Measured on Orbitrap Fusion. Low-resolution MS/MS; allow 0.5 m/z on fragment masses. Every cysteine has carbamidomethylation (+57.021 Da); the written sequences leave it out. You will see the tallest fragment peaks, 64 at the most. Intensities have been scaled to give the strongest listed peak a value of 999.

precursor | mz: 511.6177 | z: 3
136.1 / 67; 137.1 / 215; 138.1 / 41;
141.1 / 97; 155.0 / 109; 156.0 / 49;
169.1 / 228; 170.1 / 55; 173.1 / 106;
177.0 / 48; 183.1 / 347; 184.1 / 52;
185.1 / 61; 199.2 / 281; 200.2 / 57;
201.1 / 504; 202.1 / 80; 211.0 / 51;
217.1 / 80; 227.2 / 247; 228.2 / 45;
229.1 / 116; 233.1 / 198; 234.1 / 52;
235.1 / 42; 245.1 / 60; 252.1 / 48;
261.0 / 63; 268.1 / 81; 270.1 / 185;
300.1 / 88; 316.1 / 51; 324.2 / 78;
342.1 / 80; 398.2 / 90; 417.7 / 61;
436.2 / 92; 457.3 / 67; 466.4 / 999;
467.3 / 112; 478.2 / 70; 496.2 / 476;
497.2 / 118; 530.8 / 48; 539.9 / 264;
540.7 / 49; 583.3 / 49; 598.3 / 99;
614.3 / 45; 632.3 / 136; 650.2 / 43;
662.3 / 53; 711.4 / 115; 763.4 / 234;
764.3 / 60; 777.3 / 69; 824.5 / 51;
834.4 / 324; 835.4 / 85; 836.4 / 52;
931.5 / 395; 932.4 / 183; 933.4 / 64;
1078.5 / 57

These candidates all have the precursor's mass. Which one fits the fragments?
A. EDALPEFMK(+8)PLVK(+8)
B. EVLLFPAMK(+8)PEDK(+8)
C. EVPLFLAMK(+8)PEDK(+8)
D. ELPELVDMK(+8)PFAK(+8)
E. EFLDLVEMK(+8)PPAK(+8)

The answer is B, EVLLFPAMK(+8)PEDK(+8). A count of matched b and y ions gives 7 for A, 14 for B, 9 for C, 1 for D and 2 for E.

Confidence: near certain, 99%
Assigned peaks: y1 at 155.0; y2 at 270.1; y4 at 496.2; y5 at 632.3; y6 at 763.4; y7 at 834.4; y7(2+) at 417.7; y8 at 931.5; y8(2+) at 466.4; y9 at 1078.5; y9(2+) at 539.9; y10(3+) at 398.2; b2 at 229.1; b3 at 342.1; y1-18 at 137.1; y2-18 at 252.1; y4-18 at 478.2; y5-18 at 614.3; y8-18(2+) at 457.3; y9-18(2+) at 530.8; b2-18 at 211.0; b3-18 at 324.2; a2 at 201.1; y4 M+1 at 497.2; y6 M+1 at 764.3; y7 M+1 at 835.4; y8 M+1 at 932.4